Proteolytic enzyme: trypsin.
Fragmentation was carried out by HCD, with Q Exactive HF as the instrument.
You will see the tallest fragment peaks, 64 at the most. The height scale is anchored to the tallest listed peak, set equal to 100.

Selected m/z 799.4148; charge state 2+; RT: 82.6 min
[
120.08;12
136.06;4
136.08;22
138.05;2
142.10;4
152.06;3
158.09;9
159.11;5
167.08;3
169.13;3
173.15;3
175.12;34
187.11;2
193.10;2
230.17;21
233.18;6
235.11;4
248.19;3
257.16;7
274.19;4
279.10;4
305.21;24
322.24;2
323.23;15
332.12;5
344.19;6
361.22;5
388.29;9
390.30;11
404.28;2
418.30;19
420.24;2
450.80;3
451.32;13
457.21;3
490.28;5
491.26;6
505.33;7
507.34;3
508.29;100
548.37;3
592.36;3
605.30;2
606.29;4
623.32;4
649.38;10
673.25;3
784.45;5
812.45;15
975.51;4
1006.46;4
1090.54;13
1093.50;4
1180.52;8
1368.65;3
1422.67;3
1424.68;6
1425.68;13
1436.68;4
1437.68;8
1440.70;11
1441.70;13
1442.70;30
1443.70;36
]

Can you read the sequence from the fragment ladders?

The precursor, m/z 799.4148 with charge state 2+, has neutral mass 1596.815 Da.

Series: y; read from: C-terminus; start: water plus a proton (19.018):
y1 175.12: +156.10 = R
y2 274.19: +99.07 = V
y3 361.22: +87.03 = S
y4 508.29: +147.07 = F
y5 623.32: +115.03 = D
y 1006.46: +383.14 = an unread stretch
y 1093.50: +87.04 = S
y 1180.52: +87.02 = S
Delta mass, final y ion to intact peptide (MH+): 417.30 = L/I with the terminal +304.21

Take a proton (1.007) as the start and read the b series from the N-terminus:
b1 418.30: +417.29 = L/I with the terminal +304.21
b2 505.33: +87.03 = S
b3 592.36: +87.03 = S
b4 649.38: +57.02 = G
b5 812.45: +163.07 = Y
b6 975.51: +163.06 = Y
b7 1090.54: +115.03 = D

The matched sequence, [TMTpro]-LSSGYYDFSVR, has a theoretical mass of 1596.811 Da. The ladders do not distinguish L from I.

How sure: 99%
Annotation: 120.08 [imm F] | 136.08 [imm Y] | 158.09 [y1-NH3] | 159.11 [int SV-CO] | 175.12 [y1] | 187.11 [int SV] | 235.11 [int FS] | 257.16 [y2-NH3] | 274.19 [y2] | 279.10 [int YD] | 305.21 [whole tag] | 344.19 [y3-NH3] | 361.22 [y3] | 390.30 [a1] | 418.30 [b1] | 490.28 [y4-H2O] | 491.26 [y4-NH3] | 505.33 [b2] | 508.29 [y4] | 592.36 [b3] | 605.30 [y5-H2O] | 606.29 [y5-NH3] | 623.32 [y5] | 649.38 [b4] | 784.45 [a5] | 812.45 [b5] | 975.51 [b6] | 1006.46 [y8] | 1090.54 [b7] | 1093.50 [y9] | 1180.52 [y10]